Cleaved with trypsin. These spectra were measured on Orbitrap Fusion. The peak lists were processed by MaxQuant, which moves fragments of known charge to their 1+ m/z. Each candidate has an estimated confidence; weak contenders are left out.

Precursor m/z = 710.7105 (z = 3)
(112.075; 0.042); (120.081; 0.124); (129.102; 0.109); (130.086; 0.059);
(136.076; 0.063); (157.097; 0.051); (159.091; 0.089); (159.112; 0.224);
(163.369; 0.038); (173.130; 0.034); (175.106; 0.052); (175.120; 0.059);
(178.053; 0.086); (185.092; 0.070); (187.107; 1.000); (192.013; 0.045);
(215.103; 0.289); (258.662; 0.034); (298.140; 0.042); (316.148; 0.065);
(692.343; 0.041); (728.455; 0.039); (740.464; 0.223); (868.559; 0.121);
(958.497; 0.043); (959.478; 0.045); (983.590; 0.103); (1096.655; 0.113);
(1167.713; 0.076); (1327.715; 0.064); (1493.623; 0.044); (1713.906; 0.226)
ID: DVTTGDTLC(+57.02)AIDKPIILER [very strong]
Modifications: carbamidomethylation on C9
Monoisotopic mass: 2129.1038 Da
Share of listed intensity explained: 65%
Bond coverage: 10 of 18
Neutral mass: 2129.110 Da
Residues the ladder does not order: D1-V2, T4-L8, P14-I16, L17-E18
Peak annotations: y1 = 175.12 | a2 = 187.11 | b2 = 215.10 | b3-H2O = 298.14 | b3 = 316.15 | y6 = 740.46 | y7 = 868.56 | y17++ = 958.50 | y8 = 983.59 | y9 = 1096.66 | y10 = 1167.71 | y11 = 1327.72 | b16 = 1713.91